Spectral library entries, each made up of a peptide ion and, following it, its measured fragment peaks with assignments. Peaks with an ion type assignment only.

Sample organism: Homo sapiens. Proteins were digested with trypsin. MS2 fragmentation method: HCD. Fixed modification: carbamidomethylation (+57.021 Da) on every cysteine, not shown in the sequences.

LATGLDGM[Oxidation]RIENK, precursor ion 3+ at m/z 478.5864
129.102, 45 y1-H2O+
130.086, 13 y1-NH3+
143.118, 16 GL-CO internal
147.113, 17 y1+
157.133, 94 a2+
159.076, 15 TG internal
171.113, 5 GL internal
173.092, 5 AT internal
185.128, 49 b2+
229.119, 5 LD internal
244.129, 12 y2-NH3+
261.155, 45 y2+
387.187, 15 TGLD internal
400.224, 13 y7-CH4SO++
432.223, 25 y7++
457.739, 13 y8-CH4SO++
472.915, 5 precursor-NH3+++
489.739, 19 y8++
514.281, 12 y9-CH4SO++
542.792, 32 y10-CH4SO++
546.277, 14 y9++
546.779, 17 y9++ M+1
566.273, 5 y10-NH3++
574.790, 40 y10++
593.315, 50 y11-CH4SO++
616.305, 12 y11-H2O++
625.314, 100 y11++
628.831, 19 y12-CH4SO++
651.829, 25 y12-H2O++
659.386, 4 y5+
660.834, 30 y12++
799.437, 19 y7-CH4SO+
863.436, 16 y7+
914.466, 20 y8-CH4SO+
978.464, 17 y8+
1084.574, 4 y10-CH4SO+
Estimated probability: 0.99

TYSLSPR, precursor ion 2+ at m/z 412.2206
136.076, 11 immonium Y
175.120, 2 y1+
237.124, 80 a2+
251.104, 1 YS internal
255.146, 6 y2-NH3+
265.119, 9 b2+
271.160, 2 y5-H2O++
272.173, 4 y2+
334.140, 2 b3-H2O+
342.178, 3 y3-NH3+
352.152, 2 b3+
352.690, 1 y6-H2O++
359.205, 9 y3+
403.214, 2 precursor-H2O++
472.290, 11 y4+
541.312, 3 y5-H2O+
559.322, 100 y5+
704.374, 2 y6-H2O+
722.385, 6 y6+
Estimated probability: 0.99

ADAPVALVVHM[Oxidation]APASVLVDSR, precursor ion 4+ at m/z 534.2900
143.118, 12 VA-CO internal
159.077, 6 a2+
169.098, 6 AP internal
169.134, 10 PV-CO internal
171.113, 11 VA internal
185.165, 15 LV-CO internal
187.072, 21 b2+
197.129, 7 PV internal
213.160, 13 LV internal
238.119, 15 PAS-H2O internal
238.627, 7 y4++
256.129, 6 PAS internal
258.109, 12 b3+
262.152, 62 y2+
268.166, 5 APV internal
284.198, 9 VAL internal
295.169, 15 y5++
328.187, 8 LVD internal
377.179, 50 y3+
476.248, 100 y4+
589.332, 72 y5+
596.320, 11 b12++
626.349, 6 y18+++
644.843, 6 b13++
680.359, 8 b14++
688.406, 6 y6+
714.873, 9 b15-H2O++
715.372, 15 b15-H2O++ M+1
723.875, 9 b15++
724.380, 12 b15++ M+1
840.959, 7 y16++
841.465, 12 y16++ M+1
943.521, 5 y9+
1191.629, 7 b12+
1192.629, 9 b12+ M+1
Estimated probability: 0.99